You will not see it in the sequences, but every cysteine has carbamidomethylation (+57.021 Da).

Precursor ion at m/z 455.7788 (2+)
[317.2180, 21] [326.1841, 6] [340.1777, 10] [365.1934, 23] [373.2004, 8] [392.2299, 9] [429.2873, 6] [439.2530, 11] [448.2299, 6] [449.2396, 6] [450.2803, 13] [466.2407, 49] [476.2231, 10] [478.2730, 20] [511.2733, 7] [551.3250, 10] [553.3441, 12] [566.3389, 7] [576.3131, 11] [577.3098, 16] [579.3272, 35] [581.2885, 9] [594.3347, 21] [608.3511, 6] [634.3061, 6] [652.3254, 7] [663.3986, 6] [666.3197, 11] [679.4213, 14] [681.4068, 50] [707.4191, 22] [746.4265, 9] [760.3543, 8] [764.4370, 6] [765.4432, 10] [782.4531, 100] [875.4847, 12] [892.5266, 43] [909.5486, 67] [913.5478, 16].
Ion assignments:
- 317.2180: y(3)
- 553.3441: y(5)
- 681.4068: y(7)
- 782.4531: y(8)
- 594.3347: b(6)
- 707.4191: b(7)
- 764.4370: b(8)
- 577.3098: b(6)-NH3
- 746.4265: b(8)-H2O
- 566.3389: a(6)
- 679.4213: a(7)
- 365.1934: internal GAVH
Sequence: KTGAVHIGK [99%]
Mods: none; Calculated mass: 909.5396 Da; Intensity explained: 42%; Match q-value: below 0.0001; Protein: 2,3,4,5-tetrahydropyridine-2,6-dicarboxylate N-succinyltransferase (dapD, Q9ABE7); Protein positions: 222-230; Order taken from the database: G3-A4, V5-H6

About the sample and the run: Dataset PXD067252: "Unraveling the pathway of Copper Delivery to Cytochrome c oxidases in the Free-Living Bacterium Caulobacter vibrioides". Taxon: Caulobacter vibrioides NA1000. Recorded for this sample: strain: NA1000; material: whole cells. Digestion enzyme: trypsin. The peptides were measured on timsTOF Pro.